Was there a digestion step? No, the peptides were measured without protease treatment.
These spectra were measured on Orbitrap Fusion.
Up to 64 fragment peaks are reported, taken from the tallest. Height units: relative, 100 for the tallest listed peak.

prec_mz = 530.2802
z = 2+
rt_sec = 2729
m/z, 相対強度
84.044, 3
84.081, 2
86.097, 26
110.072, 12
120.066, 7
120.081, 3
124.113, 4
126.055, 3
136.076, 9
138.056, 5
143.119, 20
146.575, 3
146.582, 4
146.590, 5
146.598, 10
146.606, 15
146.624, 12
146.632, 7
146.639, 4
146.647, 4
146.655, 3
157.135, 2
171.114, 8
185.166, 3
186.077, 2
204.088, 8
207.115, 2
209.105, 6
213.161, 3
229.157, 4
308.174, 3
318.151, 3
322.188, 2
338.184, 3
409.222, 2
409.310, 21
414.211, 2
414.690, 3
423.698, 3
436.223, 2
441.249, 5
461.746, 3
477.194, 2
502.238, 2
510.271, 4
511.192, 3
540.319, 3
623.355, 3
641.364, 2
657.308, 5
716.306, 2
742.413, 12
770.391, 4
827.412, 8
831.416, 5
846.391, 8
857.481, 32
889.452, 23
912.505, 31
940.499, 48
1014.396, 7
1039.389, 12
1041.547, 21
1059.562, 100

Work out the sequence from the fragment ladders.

With a charge of 2+, the precursor at m/z 530.2802 amounts to 1058.546 Da as a neutral molecule.

y ladder from the C-terminus, baseline water + proton = 19.018:
y1 120.066: +101.048 = T
y 441.249: +321.183 = residues not identified by this step
y 540.319: +99.070 = V
y 641.364: +101.045 = T
y 742.413: +101.049 = T
y 889.452: +147.039 = M(+15.99)
Going from the last y ion to the whole peptide (MH+): 170.10 = a gap consistent with A + V, or G + L/I

In the b series, reading runs from the N-terminus and begins at a proton (1.007):
b2 171.114: +170.107 = a gap consistent with A + V, or G + L/I
b3 318.151: +147.037 = M(+15.99)
b 827.412: +509.261 = residues not identified by this step
b 940.499: +113.087 = L/I
From: last b ion; to: whole peptide (MH+ - H2O); difference: 101.04 = T

b 827.412 plus y 441.249 differs from the neutral mass plus two protons by 208.10 = a gap consistent with A + H

Combined: [170.107 Da]M[+15.9949]TTV[208.10 Da]LT. These steps give only the mass of each gap. Mass does not tell L from I, so L stands for either.

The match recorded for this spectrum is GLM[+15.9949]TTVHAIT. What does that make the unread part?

Gap 170.107 -> GL (170.106)
Gap 208.10 -> HA (208.096)
Calculated mass 1058.543 Da; observed 1058.546 Da.

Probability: 99%
Ions assigned: 120.07 is y1, 441.25 is y4, 540.32 is y5, 641.36 is y6, 742.41 is y7, 889.45 is y8, 171.11 is b2, 318.15 is b3, 827.41 is b8, 414.21 is b8 2+, 940.50 is b9, 623.36 is y6-H2O, 436.22 is y8-H2O 2+, 502.24 is b5-H2O, 461.75 is b9-H2O 2+, 143.12 is a2, 912.51 is a9, 1059.56 is precursor, 308.17 is int VHA, 322.19 is int HAI, 338.18 is int TVH, 409.22 is int TVHA, 86.10 is immonium L/I, 110.07 is immonium H